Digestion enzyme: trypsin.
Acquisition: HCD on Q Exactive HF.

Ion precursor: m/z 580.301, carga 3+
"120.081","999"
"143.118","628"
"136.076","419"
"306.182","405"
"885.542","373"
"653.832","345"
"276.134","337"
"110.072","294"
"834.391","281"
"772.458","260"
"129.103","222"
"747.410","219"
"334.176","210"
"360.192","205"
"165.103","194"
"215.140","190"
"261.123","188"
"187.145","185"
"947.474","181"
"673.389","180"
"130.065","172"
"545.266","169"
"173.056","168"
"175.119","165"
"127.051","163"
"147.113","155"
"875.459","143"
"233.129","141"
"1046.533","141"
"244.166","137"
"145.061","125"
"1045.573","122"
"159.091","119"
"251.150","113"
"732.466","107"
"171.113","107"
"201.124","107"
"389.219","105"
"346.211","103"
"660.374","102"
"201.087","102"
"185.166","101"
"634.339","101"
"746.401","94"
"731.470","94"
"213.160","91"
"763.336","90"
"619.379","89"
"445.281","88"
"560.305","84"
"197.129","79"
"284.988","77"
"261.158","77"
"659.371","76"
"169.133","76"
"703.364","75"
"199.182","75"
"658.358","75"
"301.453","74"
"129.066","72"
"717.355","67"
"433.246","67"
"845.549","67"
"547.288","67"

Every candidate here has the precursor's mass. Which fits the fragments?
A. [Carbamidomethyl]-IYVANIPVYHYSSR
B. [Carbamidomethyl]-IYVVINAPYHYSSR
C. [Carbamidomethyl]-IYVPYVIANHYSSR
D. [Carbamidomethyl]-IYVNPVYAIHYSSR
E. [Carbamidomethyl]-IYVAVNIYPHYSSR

Answer: C
Matching b and y ions: 6 for A, 6 for B, 9 for C, 7 for D and 6 for E.

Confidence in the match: high
Peak identities: y1 at 175.119 | y7 at 834.391 | y8 at 947.474 | y9 at 1046.533 | y11++ at 653.832 | y12++ at 703.364 | b1 at 171.113 | b2 at 334.176 | b3 at 433.246 | a1 at 143.118 | a2 at 306.182 | int YVP at 360.192 | int PYVIAN at 658.358 | imm H at 110.072 | imm Y at 136.076